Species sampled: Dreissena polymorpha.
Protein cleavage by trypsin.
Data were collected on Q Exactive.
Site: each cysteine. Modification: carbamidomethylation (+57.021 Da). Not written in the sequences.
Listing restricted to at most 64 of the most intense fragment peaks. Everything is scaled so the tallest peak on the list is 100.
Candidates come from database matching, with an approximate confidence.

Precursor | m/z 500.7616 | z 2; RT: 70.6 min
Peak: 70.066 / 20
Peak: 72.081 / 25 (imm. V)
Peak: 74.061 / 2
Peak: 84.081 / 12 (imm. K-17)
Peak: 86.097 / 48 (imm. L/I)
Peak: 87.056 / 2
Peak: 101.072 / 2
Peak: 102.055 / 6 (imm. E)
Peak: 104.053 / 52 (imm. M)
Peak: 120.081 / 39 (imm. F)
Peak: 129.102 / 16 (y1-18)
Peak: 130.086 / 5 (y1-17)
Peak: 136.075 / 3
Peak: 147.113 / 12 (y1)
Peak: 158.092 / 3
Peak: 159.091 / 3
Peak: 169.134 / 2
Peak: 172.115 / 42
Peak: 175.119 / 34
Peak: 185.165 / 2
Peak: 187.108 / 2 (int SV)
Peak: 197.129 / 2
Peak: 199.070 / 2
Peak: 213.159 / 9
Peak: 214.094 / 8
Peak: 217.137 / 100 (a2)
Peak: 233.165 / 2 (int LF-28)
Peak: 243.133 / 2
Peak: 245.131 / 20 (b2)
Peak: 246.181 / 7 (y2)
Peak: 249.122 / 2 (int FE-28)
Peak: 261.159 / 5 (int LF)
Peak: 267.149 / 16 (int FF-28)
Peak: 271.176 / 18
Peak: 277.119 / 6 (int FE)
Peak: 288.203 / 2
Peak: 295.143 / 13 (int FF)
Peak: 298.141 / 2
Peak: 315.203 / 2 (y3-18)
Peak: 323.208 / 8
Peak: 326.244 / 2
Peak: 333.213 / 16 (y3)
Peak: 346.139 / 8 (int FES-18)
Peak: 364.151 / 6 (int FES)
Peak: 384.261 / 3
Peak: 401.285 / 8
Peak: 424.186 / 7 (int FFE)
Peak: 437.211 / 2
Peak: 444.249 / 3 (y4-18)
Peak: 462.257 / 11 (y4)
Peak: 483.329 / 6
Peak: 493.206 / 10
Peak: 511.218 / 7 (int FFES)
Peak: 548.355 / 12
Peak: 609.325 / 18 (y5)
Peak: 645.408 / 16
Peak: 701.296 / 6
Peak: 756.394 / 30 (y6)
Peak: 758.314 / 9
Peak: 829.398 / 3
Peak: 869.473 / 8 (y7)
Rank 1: MLFFESVK, almost certain
Chemical formula: C48H73N9O12S | Theoretical neutral mass: 999.5099 Da | Matched intensity: 68% | Bond coverage: 7 of 7 | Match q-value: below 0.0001 | From protein: 26S proteasome non-ATPase regulatory subunit 8 (DPMN_094849, A0A9D4R311) | Location: 206-213 | Protein's organism: Dreissena polymorpha | Neutral mass: 999.509 Da
Probably co-isolated: NERWDGVPFILR, charge 3, m/z 501.27; its peaks: 175.119 y1; 288.203 y2; 401.285 y3; 548.355 y4; 645.408 y5; 701.296 b5